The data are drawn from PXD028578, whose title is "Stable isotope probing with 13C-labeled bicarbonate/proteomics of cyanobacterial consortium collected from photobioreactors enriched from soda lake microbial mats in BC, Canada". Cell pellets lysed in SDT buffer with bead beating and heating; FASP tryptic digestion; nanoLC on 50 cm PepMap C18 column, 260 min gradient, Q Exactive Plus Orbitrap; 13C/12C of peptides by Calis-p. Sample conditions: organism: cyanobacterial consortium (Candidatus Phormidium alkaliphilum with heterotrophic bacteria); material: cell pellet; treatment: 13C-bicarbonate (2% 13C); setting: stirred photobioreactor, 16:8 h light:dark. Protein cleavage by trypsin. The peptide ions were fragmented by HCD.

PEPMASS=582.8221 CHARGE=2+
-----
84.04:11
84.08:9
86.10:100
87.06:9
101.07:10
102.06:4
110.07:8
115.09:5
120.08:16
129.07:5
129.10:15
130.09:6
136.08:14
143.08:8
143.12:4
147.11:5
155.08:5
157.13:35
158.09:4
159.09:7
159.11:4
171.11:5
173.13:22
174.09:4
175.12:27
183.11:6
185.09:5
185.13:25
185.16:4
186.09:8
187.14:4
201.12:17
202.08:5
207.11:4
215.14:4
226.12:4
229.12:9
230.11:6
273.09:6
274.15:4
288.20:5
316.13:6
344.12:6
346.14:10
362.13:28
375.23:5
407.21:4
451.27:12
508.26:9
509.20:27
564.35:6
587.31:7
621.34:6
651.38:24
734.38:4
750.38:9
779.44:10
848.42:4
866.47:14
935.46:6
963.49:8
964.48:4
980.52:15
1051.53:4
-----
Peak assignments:
| m/z | ion |
|---|---|
| 175.12 | y1 |
| 288.20 | y2 |
| 451.27 | y3 |
| 564.35 | y4 |
| 651.38 | y5 |
| 779.44 | y6 |
| 866.47 | y7 |
| 980.52 | y8 |
| 185.13 | b2 |
| 158.09 | y1-NH3 |
| 963.49 | y8-NH3 |
| 157.13 | a2 |
| 173.13 | internal-SL-CO |
| 174.09 | internal-NS-CO |
| 183.11 | internal-SL-H2O |
| 186.09 | internal-AN |
| 201.12 | internal-SL |
| 202.08 | internal-NS |
| 84.04 | immonium Q-NH3 |
| 86.10 | immonium L/I |
| 87.06 | immonium N |
| 101.07 | immonium Q |
| 136.08 | immonium Y |
Peptide matches:
1. LANSQSLYLR, high
Mods: none; Elemental formula: C51H85N15O16; Precursor error: -0.2 ppm; Matched intensity: 57%; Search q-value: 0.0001; Precursor neutral mass: 1163.630 Da; Order not shown by the fragments: L1-A2